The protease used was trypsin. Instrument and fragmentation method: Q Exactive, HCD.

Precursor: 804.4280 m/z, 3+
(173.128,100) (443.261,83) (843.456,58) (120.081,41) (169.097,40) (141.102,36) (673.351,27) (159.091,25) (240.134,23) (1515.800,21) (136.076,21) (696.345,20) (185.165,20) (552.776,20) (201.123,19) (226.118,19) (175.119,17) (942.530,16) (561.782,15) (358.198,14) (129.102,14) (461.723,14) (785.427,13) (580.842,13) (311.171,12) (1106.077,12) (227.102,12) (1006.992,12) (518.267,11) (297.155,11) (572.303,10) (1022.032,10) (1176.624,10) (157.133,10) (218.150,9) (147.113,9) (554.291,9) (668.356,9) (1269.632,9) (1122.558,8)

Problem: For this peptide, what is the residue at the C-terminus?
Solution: That is lysine (K).

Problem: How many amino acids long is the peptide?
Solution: 23 residues in total.

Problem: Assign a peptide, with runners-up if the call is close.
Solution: SIPAAAFTHPEISFVGLTEPQAK
Chance of being right: 0.99

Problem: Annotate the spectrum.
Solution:
120.081	Imm-F
129.102	y1-H2O
141.102	int(PA-CO)
147.113	y1
169.097	int(PA)
173.128	a2
201.123	b2
218.150	y2
226.118	int(PQ)
227.102	int(PE)
240.134	int(PAA)
297.155	int(PQA)
311.171	int(PAAA)
443.261	y4
552.776	b11-H2O^2
554.291	y5-H2O
561.782	b11^2
572.303	y5
673.351	y6
843.456	y8
942.530	y9
1022.032	y19^2
1106.077	y21^2
1122.558	b11
1176.624	y11
1515.800	y14

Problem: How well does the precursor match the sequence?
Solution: The m/z calculates to 804.4250, so the error is +3.7 ppm.

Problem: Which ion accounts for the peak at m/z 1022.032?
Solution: m/z 1022.032 is identified as y19^2, representing the last 19 residues (AAFTHPEISFVGLTEPQAK), charge 2+.

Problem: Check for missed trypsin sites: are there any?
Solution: None present.

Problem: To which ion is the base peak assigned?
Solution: The ion a2 accounts for m/z 173.128: the first 2 residues (SI), charge 1+, minus CO.